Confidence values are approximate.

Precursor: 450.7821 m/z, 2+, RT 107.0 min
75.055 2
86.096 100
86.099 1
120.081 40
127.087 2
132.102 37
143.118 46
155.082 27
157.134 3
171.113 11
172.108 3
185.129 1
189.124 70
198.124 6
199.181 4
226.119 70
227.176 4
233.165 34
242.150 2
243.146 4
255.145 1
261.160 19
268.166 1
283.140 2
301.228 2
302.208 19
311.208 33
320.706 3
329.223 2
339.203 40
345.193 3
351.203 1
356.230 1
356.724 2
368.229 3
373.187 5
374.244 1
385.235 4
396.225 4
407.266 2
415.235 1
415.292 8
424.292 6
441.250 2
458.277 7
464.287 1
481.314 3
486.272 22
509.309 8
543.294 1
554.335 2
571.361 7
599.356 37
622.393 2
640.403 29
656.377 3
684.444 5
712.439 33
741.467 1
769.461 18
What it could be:
* FLPGAIIGI, probability 0.99
Mods: none; Elemental formula: C45H73N9O10; Calculated monoisotopic mass: 899.5480 Da; Intensity explained: 81%; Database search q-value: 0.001; Residues whose order the peaks leave open: F1-L2, P3-G4
Peak annotations: [(132.10, "y1"), (189.12, "y2"), (302.21, "y3"), (415.29, "y4"), (640.40, "y7"), (261.16, "b2"), (415.24, "b4"), (486.27, "b5"), (599.36, "b6"), (712.44, "b7"), (769.46, "b8"), (171.11, "y2-18"), (233.17, "a2"), (458.28, "a5"), (571.36, "a6"), (684.44, "a7"), (741.47, "a8"), (127.09, "PG-28 internal"), (155.08, "PG internal"), (157.13, "AI-28 internal"), (185.13, "AI internal"), (199.18, "II-28 internal"), (226.12, "PGA internal"), (227.18, "II internal"), (242.15, "GAI internal"), (268.17, "LPG internal"), (339.20, "LPGA internal"), (509.31, "PGAIIG internal"), (86.10, "immonium L/I"), (120.08, "immonium F")]

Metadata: Sample origin: Homo sapiens. The sample: run type: fraction series; strain: SK-N-MC expressing HLA-A*02:01; material: cells; health: Ewing sarcoma; treatment: interferon gamma; dose: 100 IU/mL; time: 24 h; extract: HLA class I peptides (bb7.2 immunoprecipitation); fraction: 7. Protease: none. Instrument: Orbitrap Fusion (fragmentation by HCD).